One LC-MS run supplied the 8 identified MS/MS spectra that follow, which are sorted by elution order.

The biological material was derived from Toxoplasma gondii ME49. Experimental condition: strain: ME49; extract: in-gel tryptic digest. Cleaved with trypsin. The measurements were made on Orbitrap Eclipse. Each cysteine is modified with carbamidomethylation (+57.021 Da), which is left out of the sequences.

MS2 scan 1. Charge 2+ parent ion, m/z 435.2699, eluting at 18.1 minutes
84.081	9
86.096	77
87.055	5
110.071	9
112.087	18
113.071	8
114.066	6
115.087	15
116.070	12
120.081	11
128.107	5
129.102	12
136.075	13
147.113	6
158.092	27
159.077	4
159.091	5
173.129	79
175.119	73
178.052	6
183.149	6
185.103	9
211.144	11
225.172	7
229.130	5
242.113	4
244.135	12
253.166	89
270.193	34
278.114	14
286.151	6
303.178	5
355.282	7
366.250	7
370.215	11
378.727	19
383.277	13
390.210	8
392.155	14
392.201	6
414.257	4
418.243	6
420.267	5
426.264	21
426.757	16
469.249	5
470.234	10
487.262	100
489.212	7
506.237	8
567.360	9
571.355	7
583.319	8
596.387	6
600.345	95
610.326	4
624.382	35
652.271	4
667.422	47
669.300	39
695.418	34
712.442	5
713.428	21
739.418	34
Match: IRLPSGAR, probability 99%
Error: +1.1 ppm | Matched intensity: 70% | Protein's organism: Toxoplasma gondii
Annotated peaks:
175.119	y_1
303.178	y_3
390.210	y_4
487.262	y_5
244.135	y_5(2+)
600.345	y_6
378.727	y_7(2+)
270.193	b_2
383.277	b_3
567.360	b_5
624.382	b_6
695.418	b_7
158.092	y_1-NH3
229.130	y_2-NH3
286.151	y_3-NH3
469.249	y_5-H2O
470.234	y_5-NH3
583.319	y_6-NH3
739.418	y_7-NH3
370.215	y_7-NH3(2+)
253.166	b_2-NH3
366.250	b_3-NH3
355.282	a_3
596.387	a_6
667.422	a_7
426.264	prec-H2O(2+)
426.757	prec-NH3(2+)
183.149	int(LP-CO)
211.144	int(LP)
242.113	int(PSG)
86.096	immonium L/I
112.087	immonium R-NH3

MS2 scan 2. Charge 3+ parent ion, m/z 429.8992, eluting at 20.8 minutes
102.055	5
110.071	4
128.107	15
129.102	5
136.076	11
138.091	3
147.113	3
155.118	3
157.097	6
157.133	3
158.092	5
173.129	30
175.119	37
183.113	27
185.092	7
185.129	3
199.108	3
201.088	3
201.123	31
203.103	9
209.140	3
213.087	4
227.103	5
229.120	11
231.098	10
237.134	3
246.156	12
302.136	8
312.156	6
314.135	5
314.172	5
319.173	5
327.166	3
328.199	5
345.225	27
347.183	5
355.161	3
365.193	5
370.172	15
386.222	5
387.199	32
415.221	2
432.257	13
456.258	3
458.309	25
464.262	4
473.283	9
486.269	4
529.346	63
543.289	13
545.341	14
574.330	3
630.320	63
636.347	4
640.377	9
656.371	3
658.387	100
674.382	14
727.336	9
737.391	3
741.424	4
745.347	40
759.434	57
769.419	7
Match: HVQVSTYQVAR, probability 99%
Error: +2.0 ppm | Matched intensity: 16% | Protein's organism: Toxoplasma gondii
Annotated peaks:
175.119	y_1
246.156	y_2
345.225	y_3
473.283	y_4
636.347	y_5
737.391	y_6
237.134	b_2
365.193	b_3
464.262	b_4
158.092	y_1-NH3
328.199	y_3-NH3
456.258	y_4-NH3
347.183	b_3-H2O
209.140	a_2
110.071	immonium H
136.076	immonium Y
Probably mixed in: VTEAIVAR, charge 2, m/z 429.76; its peaks: b_2 201.123, y_4 458.309, y_5 529.346, y_6 658.387, y_7 759.434

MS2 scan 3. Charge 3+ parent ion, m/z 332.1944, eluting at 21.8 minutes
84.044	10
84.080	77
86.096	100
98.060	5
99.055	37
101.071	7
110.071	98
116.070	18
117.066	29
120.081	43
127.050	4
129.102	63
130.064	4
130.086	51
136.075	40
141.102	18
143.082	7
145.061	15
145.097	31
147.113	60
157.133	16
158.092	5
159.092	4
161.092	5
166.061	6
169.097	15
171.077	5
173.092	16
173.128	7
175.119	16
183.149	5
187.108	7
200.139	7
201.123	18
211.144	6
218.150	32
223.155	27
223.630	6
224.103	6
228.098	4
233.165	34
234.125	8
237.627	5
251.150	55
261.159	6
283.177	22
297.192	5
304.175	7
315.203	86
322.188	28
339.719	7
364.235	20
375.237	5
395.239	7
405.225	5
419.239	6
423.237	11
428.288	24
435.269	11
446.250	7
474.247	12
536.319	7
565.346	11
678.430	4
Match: GSTALHLPAK, probability 99%
Error: +0.6 ppm | Matched intensity: 73% | Protein's organism: Toxoplasma gondii
Annotated peaks:
147.113	y_1
218.150	y_2
315.203	y_3
428.288	y_4
565.346	y_5
283.177	y_5(2+)
678.430	y_6
339.719	y_6(2+)
375.237	y_7(2+)
145.061	b_2
129.102	y_1-H2O
130.086	y_1-NH3
200.139	y_2-H2O
201.123	y_2-NH3
297.192	y_3-H2O
127.050	b_2-H2O
228.098	b_3-H2O
117.066	a_2
141.102	int(PA-CO)
145.097	int(TA-CO)
169.097	int(PA)
173.092	int(TA)
183.149	int(LP-CO)
211.144	int(LP)
223.155	int(LH-CO)
251.150	int(LH)
322.188	int(ALH)
364.235	int(LHL)
419.239	int(HLPA)
423.237	int(TALH)
435.269	int(ALHL)
84.080	immonium K-NH3
86.096	immonium L/I
110.071	immonium H

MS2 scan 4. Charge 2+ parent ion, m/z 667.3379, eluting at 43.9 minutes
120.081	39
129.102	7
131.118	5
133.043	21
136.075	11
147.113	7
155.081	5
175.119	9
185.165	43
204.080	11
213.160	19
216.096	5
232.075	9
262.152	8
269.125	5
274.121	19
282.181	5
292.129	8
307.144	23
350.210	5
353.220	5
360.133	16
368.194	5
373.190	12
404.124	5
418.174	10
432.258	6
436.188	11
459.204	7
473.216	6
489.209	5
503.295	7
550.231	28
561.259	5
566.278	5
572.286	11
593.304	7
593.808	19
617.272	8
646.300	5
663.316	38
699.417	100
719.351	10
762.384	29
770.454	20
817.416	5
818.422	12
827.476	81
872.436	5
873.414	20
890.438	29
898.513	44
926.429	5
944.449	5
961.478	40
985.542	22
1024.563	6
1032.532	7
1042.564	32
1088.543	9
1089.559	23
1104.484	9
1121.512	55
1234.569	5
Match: VLCAQVLNECK, probability 90%
Error: +6.2 ppm | Matched intensity: 44% | Protein's organism: Toxoplasma gondii
Annotated peaks:
147.113	y_1
307.144	y_2
436.188	y_3
550.231	y_4
663.316	y_5
762.384	y_6
890.438	y_7
961.478	y_8
1121.512	y_9
561.259	y_9(2+)
213.160	b_2
373.190	b_3
572.286	b_5
129.102	y_1-H2O
418.174	y_3-H2O
872.436	y_7-H2O
873.414	y_7-NH3
944.449	y_8-NH3
1104.484	y_9-NH3
185.165	a_2
360.133	int(CAQ)
404.124	int(NEC)
459.204	int(CAQV)
473.216	int(LCAQ)
133.043	immonium C(cam)
Probably mixed in: GSFGSAGAPVAAVSR, charge 2, m/z 667.35; its peaks: y_1 175.119, y_2 262.152, b_3 292.129, y_4 432.258, y_5 503.295, y_7 699.417, y_8 770.454, y_9 827.476, y_10 898.513, y_11 985.542, y_12 1042.564

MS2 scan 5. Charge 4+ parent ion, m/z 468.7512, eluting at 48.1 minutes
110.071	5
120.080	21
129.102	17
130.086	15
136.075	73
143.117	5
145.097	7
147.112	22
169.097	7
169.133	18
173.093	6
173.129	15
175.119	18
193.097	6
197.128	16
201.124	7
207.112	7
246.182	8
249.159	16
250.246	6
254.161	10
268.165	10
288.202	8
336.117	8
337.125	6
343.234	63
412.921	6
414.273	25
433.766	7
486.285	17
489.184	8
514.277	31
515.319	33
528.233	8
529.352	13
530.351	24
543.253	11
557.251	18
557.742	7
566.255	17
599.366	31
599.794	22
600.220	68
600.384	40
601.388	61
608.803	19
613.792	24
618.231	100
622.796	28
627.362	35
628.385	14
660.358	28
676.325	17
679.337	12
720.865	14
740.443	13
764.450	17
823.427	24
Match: ECGRDPRPYLLTAPVK, probability 99%
Error: +1.8 ppm | Matched intensity: 60% | Protein's organism: Toxoplasma gondii
Annotated peaks:
147.112	y_1
246.182	y_2
343.234	y_3
414.273	y_4
515.319	y_5
618.231	b_5
566.255	b_9(2+)
622.796	b_10(2+)
679.337	b_11(2+)
129.102	y_1-H2O
130.086	y_1-NH3
249.159	y_5-H2O(2+)
600.220	b_5-H2O
557.251	b_9-H2O(2+)
557.742	b_9-NH3(2+)
613.792	b_10-H2O(2+)
720.865	b_12-H2O(2+)
145.097	int(TA-CO)
169.097	int(AP)
169.133	int(PV-CO)
173.093	int(TA)
197.128	int(PV)
254.161	int(PR)
268.165	int(APV)
514.277	int(PRPY)
627.362	int(PRPYL)
740.443	int(PRPYLL)
136.075	immonium Y

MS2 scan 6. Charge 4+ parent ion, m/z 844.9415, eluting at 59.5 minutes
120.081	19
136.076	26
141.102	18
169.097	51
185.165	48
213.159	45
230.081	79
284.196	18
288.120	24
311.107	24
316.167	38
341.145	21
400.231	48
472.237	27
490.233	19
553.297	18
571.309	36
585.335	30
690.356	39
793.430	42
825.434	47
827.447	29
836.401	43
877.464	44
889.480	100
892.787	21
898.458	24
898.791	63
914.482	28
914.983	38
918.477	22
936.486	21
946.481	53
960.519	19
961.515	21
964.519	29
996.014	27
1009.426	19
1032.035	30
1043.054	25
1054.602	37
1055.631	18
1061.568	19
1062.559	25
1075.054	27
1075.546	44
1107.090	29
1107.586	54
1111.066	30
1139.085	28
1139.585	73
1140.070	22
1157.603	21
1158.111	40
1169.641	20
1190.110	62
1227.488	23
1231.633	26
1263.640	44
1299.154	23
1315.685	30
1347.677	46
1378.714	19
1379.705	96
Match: LVAESALPAFTGASAVGGQPHM(+15.99)VDKVNQGKPAGR, probability 90%
Error: +0.3 ppm | Matched intensity: 42% | Protein's organism: Toxoplasma gondii
Annotated peaks:
400.231	y_4
827.447	y_8
1054.602	y_10
1169.641	y_11
825.434	y_15(2+)
946.481	y_18(2+)
996.014	y_19(2+)
1075.054	y_21(2+)
1139.085	y_23(2+)
898.458	y_27(3+)
213.159	b_2
284.196	b_3
571.309	b_6
1157.603	b_12
1315.685	b_14
793.430	y_15-CH4SO(2+)
914.482	y_18-CH4SO(2+)
1043.054	y_21-CH4SO(2+)
553.297	b_6-H2O
185.165	a_2
288.120	int(AES)
316.167	int(PAF)
490.233	int(M(+15.99)VDK)
120.081	immonium F
898.791	y_27(3+)+i
914.983	y_18-CH4SO(2+)+i
1139.585	y_23(2+)+i

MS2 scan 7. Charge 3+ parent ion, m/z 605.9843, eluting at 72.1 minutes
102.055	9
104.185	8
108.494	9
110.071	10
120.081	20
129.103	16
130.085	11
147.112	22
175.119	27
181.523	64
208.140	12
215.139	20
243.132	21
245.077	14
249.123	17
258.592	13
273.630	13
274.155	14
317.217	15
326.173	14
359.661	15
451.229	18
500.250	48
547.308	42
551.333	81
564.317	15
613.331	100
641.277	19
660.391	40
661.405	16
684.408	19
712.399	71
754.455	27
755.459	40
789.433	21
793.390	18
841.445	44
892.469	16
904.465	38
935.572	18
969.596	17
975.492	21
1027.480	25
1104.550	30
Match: LRDDLVEADELTEAVK, probability 99%
Error: +2.7 ppm | Matched intensity: 54% | Protein's organism: Toxoplasma gondii
Annotated peaks:
147.112	y_1
317.217	y_3
547.308	y_5
274.155	y_5(2+)
660.391	y_6
789.433	y_7
904.465	y_8
975.492	y_9
1104.550	y_10
500.250	b_4
613.331	b_5
712.399	b_6
841.445	b_7
129.103	y_1-H2O
130.085	y_1-NH3
684.408	a_6
215.139	int(LT)
243.132	int(EL)
245.077	int(DE)
102.055	immonium E

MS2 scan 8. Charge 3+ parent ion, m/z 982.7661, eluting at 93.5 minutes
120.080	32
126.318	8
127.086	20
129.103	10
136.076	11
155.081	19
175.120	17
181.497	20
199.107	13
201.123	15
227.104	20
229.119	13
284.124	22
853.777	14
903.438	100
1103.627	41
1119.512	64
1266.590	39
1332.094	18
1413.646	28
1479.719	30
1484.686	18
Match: GPEPGEELHGDNETAFFSEPFFSSYR, probability 90%
Error: -0.5 ppm | Matched intensity: 74% | Protein's organism: Toxoplasma gondii
Annotated peaks:
175.120	y_1
903.438	y_7
1119.512	y_9
1266.590	y_10
1413.646	y_11
1484.686	y_12
1332.094	y_23(2+)
155.081	b_2
284.124	b_3
127.086	a_2
199.107	int(PE-CO)
227.104	int(PE)
120.080	immonium F
136.076	immonium Y